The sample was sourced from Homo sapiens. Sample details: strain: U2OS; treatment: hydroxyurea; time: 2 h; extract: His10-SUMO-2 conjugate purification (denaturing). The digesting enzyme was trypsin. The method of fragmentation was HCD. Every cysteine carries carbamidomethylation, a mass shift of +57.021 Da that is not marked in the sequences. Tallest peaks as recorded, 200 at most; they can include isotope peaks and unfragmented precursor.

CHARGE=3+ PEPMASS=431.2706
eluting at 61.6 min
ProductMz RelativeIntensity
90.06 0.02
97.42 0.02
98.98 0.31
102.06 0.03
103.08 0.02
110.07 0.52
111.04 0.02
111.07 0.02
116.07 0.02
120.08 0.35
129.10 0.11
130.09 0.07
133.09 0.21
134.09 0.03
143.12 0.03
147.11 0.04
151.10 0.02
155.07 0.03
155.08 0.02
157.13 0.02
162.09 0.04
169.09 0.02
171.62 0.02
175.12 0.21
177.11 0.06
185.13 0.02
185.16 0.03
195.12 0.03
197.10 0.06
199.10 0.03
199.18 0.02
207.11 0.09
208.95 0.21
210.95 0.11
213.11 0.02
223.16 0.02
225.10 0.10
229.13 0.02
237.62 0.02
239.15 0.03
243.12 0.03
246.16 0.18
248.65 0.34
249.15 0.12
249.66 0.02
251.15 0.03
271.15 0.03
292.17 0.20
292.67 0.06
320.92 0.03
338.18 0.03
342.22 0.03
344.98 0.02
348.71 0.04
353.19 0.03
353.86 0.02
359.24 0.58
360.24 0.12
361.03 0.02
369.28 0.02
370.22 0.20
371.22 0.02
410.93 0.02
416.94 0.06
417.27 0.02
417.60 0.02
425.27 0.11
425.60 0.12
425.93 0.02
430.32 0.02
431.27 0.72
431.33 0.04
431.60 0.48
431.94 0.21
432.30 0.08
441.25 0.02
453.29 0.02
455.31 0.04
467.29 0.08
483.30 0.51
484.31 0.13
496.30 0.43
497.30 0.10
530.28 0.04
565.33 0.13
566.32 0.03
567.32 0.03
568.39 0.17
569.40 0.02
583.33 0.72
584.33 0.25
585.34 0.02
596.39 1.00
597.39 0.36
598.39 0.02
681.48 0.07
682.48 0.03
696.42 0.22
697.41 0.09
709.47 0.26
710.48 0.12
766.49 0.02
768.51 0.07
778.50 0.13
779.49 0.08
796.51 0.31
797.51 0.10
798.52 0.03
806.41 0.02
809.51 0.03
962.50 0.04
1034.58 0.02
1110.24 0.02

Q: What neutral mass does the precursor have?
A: Subtract 1.00728 from the m/z and multiply the result by 3: 1290.790 Da.

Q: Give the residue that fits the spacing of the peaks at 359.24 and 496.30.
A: The gap amounts to 137.06; the matching residue is histidine (H) at residue mass 137.06.

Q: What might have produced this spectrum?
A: (carb)-ARVLLLSHLAR, probability 99%

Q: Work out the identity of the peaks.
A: 110.07 imm(H) | 111.07 imm(H) isotope | 157.13 internal LA-CO | 175.12 y1 | 185.13 internal LA | 197.10 internal SH-CO | 223.16 internal HL-CO | 225.10 internal SH | 229.13 y2-NH3 | 246.16 y2 | 248.65 y4 2+ | 249.15 y4 2+ isotope | 249.66 y4 2+ 2nd isotope | 251.15 internal HL | 271.15 b2 | 292.17 y5 2+ | 292.67 y5 2+ isotope | 338.18 internal LSH | 342.22 y3-NH3 | 348.71 y6 2+ | 353.19 b3-NH3 | 359.24 y3 | 360.24 y3 isotope | 370.22 b3 | 371.22 b3 isotope | 425.27 prec-H2O 3+ | 425.60 prec-H2O 3+ isotope | 425.93 prec-H2O 3+ 2nd isotope | 431.27 prec 3+ | 431.60 prec 3+ isotope | 431.94 prec 3+ 2nd isotope | 455.31 a4 | 467.29 b8 2+ | 483.30 b4 | 484.31 b4 isotope | 496.30 y4 | 497.30 y4 isotope | 565.33 y5-H2O | 568.39 a5 | 569.40 a5 isotope | 583.33 y5 | 584.33 y5 isotope | 585.34 y5 2nd isotope | 596.39 b5 | 597.39 b5 isotope | 598.39 b5 2nd isotope | 681.48 a6 | 682.48 a6 isotope | 696.42 y6 | 709.47 b6 | 710.48 b6 isotope | 768.51 a7 | 778.50 b7-H2O | 779.49 b7-H2O isotope | 796.51 b7 | 797.51 b7 isotope | 809.51 y7

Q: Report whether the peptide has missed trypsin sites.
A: 1 in total, after R2.

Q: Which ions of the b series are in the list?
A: b2, b3, b4, b5, b6, b7 and b8.

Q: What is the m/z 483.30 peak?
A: m/z 483.30 is labelled b4, which refers to the first 4 residues (ARVL), charge 1+.

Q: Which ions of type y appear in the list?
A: y1, y2, y3, y4, y5, y6 and y7.